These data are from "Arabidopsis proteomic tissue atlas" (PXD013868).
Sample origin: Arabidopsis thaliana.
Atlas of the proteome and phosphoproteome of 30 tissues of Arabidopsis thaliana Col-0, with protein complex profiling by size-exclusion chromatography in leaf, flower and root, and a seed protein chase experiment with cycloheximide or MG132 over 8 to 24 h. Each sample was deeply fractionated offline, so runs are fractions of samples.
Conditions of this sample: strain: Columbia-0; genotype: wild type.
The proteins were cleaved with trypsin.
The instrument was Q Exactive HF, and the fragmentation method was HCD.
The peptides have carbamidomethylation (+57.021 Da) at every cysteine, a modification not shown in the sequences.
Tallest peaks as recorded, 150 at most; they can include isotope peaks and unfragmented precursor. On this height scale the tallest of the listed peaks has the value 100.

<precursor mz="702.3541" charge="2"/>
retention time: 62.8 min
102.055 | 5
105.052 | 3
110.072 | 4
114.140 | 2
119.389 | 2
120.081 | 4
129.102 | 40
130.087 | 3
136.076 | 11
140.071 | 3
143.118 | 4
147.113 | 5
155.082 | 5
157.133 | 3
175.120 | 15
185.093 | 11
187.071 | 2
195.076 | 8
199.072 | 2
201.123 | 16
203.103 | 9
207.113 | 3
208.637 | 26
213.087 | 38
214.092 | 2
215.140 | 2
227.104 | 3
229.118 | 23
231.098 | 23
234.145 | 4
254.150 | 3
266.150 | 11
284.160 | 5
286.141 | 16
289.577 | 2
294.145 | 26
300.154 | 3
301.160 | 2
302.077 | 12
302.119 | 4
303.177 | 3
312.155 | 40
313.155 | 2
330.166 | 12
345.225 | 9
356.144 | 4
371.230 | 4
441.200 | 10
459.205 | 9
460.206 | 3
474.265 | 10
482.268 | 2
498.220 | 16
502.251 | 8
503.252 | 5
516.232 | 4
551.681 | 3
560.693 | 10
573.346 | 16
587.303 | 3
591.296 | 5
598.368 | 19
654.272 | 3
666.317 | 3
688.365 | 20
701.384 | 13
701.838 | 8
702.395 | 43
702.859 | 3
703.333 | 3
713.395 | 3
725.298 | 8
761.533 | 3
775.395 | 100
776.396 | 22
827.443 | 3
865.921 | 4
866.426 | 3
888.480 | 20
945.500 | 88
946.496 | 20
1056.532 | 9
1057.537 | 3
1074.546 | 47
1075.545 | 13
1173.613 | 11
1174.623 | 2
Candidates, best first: {"ETVEGISDVEAVR": 0.99}
PTMs: none
Elemental formula: C58H98N16O24
Monoisotopic mass: 1402.6940 Da
Mass error: -0.2 ppm
Matched intensity: 61%
Residues the ladder does not order: E1-T2, D8-V9, A11-V12
Fragment matches: 102.055: a1, 175.120: y1, 187.071: int EG, 201.123: int TV, 203.103: a2, 213.087: b2-H2O, 214.092: b2-H2O iso1, 229.118: int VE, 231.098: b2, 286.141: int VEG, 300.154: int EGI, 312.155: b3-H2O, 330.166: b3, 345.225: y3, 441.200: b4-H2O, 459.205: b4, 460.206: b4 iso1, 474.265: y4, 498.220: b5-H2O, 516.232: b5, 587.303: y11 2+, 688.365: y6, 775.395: y7, 776.396: y7 iso1, 888.480: y8, 945.500: y9, 946.496: y9 iso1, 1056.532: y10-H2O, 1057.537: y10-H2O iso1, 1074.546: y10, 1075.545: y10 iso1, 1173.613: y11, 1174.623: y11 iso1